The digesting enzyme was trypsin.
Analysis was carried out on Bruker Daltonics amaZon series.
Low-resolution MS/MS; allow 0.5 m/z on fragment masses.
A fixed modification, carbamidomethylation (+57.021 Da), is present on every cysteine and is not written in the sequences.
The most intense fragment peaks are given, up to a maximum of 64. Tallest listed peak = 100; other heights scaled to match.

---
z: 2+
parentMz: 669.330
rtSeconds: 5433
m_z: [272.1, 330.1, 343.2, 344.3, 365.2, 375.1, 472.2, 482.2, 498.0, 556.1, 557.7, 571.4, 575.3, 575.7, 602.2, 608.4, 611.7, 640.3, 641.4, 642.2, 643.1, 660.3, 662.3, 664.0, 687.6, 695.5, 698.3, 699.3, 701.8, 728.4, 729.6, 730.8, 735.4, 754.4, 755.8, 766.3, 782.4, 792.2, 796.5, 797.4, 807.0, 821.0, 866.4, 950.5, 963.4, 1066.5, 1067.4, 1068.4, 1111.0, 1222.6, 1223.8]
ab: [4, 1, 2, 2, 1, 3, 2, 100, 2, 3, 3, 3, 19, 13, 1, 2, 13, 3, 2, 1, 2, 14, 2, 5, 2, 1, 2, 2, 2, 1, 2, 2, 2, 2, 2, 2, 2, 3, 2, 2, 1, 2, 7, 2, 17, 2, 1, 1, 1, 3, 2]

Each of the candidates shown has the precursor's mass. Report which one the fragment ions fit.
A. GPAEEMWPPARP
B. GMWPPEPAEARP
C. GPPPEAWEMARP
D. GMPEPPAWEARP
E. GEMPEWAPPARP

Final answer: B, GMWPPEPAEARP.

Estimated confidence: 0.99
Interpreted peaks: 482.2 -> y9^2; 575.3 -> y10^2; 963.4 -> y9; 660.3 -> prec-H2O^2; 611.7 -> b11^2; 272.1 -> y2; 375.1 -> b3; 640.3 -> y6; 1222.6 -> b11; 343.2 -> y3; 698.3 -> b6; 1223.8 -> b11 isotope